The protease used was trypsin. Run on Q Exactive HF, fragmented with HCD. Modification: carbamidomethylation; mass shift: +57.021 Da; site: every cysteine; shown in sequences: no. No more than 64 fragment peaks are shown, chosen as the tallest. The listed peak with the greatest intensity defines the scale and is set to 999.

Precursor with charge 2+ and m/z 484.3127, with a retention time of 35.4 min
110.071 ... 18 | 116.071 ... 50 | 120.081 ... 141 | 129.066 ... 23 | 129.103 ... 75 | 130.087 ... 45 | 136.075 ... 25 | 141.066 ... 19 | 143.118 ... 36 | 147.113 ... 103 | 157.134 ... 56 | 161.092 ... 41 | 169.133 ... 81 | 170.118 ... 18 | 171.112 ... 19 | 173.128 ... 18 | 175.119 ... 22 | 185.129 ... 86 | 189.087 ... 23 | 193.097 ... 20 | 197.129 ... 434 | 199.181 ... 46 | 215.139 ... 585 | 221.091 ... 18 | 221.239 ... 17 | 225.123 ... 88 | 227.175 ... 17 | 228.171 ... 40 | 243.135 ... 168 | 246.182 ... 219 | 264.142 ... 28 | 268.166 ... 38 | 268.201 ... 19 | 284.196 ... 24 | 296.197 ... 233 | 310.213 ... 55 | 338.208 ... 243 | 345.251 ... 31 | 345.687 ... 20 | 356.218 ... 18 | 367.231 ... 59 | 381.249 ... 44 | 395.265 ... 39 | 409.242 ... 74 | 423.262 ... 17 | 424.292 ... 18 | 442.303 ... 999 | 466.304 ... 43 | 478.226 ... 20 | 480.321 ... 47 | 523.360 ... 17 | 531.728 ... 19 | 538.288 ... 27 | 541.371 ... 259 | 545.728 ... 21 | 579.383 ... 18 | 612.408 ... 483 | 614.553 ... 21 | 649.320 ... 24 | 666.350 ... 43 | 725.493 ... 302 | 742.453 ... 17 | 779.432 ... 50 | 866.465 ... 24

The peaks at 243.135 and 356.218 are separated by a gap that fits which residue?
Taking the difference yields 113.083, in agreement with leucine or isoleucine (L/I), residue mass 113.084.

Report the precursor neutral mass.
Neutral mass: 966.611 Da; formula: (m/z − 1.00728) × 2.

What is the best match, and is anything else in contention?
- ELLAVPVVK [very strong, 99%]

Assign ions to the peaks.
y1-H2O (129.10); y1-NH3 (130.09); int. AV-CO (143.12); y1 (147.11); int. LA-CO (157.13); int. VP-CO (169.13); int. AV (171.11); int. LA (185.13); int. VP (197.13); int. LL-CO (199.18); a2 (215.14); b2-H2O (225.12); int. LL (227.18); y2-H2O (228.17); b2 (243.14); y2 (246.18); int. AVP (268.17); int. LAV (284.20); int. VPV (296.20); b3-H2O (338.21); y3 (345.25); b3 (356.22); int. LAVP (381.25); int. VPVV (395.27); b4-H2O (409.24); y4-H2O (424.29); y4 (442.30); y5 (541.37); y6 (612.41); y7 (725.49)

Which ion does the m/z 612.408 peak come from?
Peak m/z 612.408 -> y6: the last 6 residues (AVPVVK), charge 1+.

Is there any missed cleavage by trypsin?
Zero.

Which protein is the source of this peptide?
Putative proline--tRNA ligase YHR020W (YHR020W, P38708), residues 370 to 378.

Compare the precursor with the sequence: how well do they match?
The error is -0.5 ppm, given a calculated m/z of 484.3130.